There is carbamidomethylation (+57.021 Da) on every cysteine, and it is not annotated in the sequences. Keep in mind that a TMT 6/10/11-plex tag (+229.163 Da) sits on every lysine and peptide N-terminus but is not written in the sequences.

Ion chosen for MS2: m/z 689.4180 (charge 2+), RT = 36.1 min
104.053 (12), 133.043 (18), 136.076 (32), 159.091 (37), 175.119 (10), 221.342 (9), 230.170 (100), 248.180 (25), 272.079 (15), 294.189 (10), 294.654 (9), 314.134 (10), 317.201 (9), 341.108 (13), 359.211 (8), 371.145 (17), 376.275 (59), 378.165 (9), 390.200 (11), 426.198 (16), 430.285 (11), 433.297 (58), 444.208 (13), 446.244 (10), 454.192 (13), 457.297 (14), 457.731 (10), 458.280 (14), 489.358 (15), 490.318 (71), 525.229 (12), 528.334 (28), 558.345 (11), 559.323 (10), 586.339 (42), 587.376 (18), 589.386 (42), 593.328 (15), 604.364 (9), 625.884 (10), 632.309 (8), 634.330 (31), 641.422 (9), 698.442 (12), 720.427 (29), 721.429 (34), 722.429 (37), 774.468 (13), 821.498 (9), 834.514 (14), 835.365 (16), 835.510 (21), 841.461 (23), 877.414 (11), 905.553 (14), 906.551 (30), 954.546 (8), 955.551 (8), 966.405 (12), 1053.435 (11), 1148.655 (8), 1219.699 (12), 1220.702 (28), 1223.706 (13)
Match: GGLFGGAGVGK
Confidence in the match: near certain
Error: +2.4 ppm
Share of listed intensity explained: 23%
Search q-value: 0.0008
Source protein: ATP synthase subunit beta (atpD, A0ABX6NJM0)
Residues: 164-174
Residues whose order the peaks leave open: G1-L3, G5-A7, G8-V9
Annotated peaks:
  230.170 tag ion
  376.275 y1
  433.297 y2
  457.297 b3
  589.386 y4
  604.364 b4
  774.468 y7

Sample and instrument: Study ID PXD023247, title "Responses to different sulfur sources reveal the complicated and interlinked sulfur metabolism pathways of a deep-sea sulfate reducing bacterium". In terms of species, the sample is from Oceanidesulfovibrio marinus. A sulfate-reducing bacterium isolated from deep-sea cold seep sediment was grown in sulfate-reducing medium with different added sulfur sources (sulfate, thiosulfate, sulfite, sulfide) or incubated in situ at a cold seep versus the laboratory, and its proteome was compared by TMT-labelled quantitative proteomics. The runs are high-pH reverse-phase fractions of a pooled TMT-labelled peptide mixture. Recorded for this sample: run type: fraction series; strain: CS1; material: cells. Protein digestion was performed with trypsin. Fragment spectra were generated by HCD and measured on Q Exactive Plus.